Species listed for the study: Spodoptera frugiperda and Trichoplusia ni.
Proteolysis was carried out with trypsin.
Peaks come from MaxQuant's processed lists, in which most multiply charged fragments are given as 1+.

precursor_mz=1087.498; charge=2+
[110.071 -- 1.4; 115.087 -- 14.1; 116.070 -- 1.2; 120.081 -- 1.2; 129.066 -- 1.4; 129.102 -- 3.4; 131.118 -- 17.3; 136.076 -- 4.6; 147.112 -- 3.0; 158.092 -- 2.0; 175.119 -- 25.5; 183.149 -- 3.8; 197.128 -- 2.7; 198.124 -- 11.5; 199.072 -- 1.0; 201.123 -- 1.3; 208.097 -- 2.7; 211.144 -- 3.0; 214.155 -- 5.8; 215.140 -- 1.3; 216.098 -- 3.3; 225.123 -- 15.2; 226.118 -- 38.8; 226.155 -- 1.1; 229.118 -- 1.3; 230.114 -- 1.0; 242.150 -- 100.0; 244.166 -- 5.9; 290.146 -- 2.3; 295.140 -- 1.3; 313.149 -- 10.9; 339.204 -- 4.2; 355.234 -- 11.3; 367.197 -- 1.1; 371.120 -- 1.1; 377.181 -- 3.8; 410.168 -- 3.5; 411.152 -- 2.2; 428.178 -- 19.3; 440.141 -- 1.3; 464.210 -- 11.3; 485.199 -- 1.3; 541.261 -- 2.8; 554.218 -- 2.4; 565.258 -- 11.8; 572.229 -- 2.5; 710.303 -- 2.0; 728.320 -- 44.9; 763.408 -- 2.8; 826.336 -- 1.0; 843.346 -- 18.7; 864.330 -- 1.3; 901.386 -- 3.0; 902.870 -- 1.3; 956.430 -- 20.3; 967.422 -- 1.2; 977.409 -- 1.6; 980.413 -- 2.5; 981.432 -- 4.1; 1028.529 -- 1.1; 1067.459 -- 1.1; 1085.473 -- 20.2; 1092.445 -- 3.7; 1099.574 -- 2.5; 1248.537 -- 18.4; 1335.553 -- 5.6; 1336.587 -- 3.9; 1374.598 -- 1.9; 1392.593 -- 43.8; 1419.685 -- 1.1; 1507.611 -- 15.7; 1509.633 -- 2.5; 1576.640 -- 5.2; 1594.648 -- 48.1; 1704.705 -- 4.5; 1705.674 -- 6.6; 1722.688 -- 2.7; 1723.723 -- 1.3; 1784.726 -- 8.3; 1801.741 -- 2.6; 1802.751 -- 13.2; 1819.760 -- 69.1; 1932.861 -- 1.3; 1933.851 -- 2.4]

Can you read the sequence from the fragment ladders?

Converting the precursor at m/z 1087.498 (2+) to neutral mass gives 2172.981 Da.

For the y series, read from the C-terminus and start from water plus a proton (19.018):
y1 175.119: +156.101 = R
y2 290.146: +115.027 = D
y3 377.181: +87.035 = S
y4 464.210: +87.029 = S
y5 565.258: +101.048 = T
y6 728.320: +163.062 = Y
y7 843.346: +115.026 = D
y8 956.430: +113.084 = L/I
y9 1085.473: +129.043 = E
y10 1248.537: +163.064 = Y
y12 1392.593: +144.056 = possibly G + S (order not shown)
y13 1507.611: +115.018 = D
y14 1594.648: +87.037 = S
y16 1819.760: +225.112 = possibly P + Q (order not shown)
y17 1932.861: +113.101 = L/I
Last y ion to whole peptide (MH+): 241.13 = possibly L/I + Q (order not shown)

b ladder as read from the N-terminus, with a proton (1.007) as the base:
b2 242.150: +241.143 = possibly L/I + Q (order not shown)
b3 355.234: +113.084 = L/I

Reading, N- to C-terminus: {241.143}L{225.112}SD{144.056}YELDYTSSDR (unresolved stretches are given as masses). Any L could be I.

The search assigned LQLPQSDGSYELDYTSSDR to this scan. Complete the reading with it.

241.143: LQ, 241.143 by calculation
225.112: PQ, 225.111 by calculation
144.056: GS, 144.053 by calculation
The peptide's calculated mass is 2172.981 Da.

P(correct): 0.99
Identified fragments: b2 at 242.150, y16 at 1819.760, y14 at 1594.648, y6 at 728.320, y12 at 1392.593, int. PQ at 226.118, y1 at 175.119, y8 at 956.430, y9 at 1085.473, int. PQSD at 428.178, y7 at 843.346, y10 at 1248.537, y13 at 1507.611, b2-NH3 at 225.123, y5 at 565.258, int. PQ-CO at 198.124, y4 at 464.210, b3 at 355.234, int. PQS at 313.149, y15-NH3 at 1705.674, a2 at 214.155, y14-H2O at 1576.640, imm(Y) at 136.076, y15-H2O at 1704.705, int. QLP at 339.204, y3 at 377.181, int. LP-CO at 183.149, int. QS at 216.098, int. LP at 211.144, y16-H2O++ at 901.386, y16-H2O at 1801.741, int. PQSDGS at 572.229, y17 isotope at 1933.851, y2 at 290.146, y1-NH3 at 158.092, y6-H2O at 710.303, int. PQS-H2O at 295.140, int. PQSDG at 485.199, y17 at 1932.861, int. LD-CO at 201.123, int. LD at 229.118, y9-H2O at 1067.459